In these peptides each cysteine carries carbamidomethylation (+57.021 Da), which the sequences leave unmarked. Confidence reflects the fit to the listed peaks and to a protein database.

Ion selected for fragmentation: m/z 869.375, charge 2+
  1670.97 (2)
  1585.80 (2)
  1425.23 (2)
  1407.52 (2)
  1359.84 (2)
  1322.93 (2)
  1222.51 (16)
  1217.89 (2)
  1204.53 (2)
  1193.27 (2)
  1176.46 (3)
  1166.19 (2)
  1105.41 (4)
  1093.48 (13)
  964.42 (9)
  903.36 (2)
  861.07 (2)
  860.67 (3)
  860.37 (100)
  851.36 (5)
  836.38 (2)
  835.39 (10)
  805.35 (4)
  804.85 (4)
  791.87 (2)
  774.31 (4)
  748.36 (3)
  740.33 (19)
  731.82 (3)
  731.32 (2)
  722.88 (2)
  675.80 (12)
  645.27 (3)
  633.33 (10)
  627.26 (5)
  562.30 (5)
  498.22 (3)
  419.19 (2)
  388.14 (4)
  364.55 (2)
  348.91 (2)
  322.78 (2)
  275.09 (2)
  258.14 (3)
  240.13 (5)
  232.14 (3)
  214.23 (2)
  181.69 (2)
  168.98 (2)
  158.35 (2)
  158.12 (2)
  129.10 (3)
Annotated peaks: prec-H2O(2+) 860.37, y_14(2+) 740.33, y_12 1222.51, y_11 1093.48, y_13(2+) 675.80, y_7 633.33, y_9 835.39, y_10 964.42, b_5-H2O 627.26, internal EK-H2O 240.13, y_6 562.30, b_6 774.31, b_9 1105.41, y_15(2+) 13C 805.35, b_3 388.14, y_15(2+) 804.85, b_10 1176.46, internal EK 258.14, b_5 645.27, y_2 232.14, y_8 748.36, y_14-NH3(2+) 731.82, b_4-H2O 498.22, y_12-H2O 1204.53, b_7 903.36, y_8-NH3 731.32, b_13 1407.52
What it could be:
  EEEKEEESDAGSSVGR 0.99
Molecular formula: C67H108N20O34
Calculated monoisotopic mass: 1736.7337 Da
Cleavages seen: 12 of 15

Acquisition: Sample details: run type: standard. Fragmentation was done with HCD. No biological sample was used; the peptides were synthesised.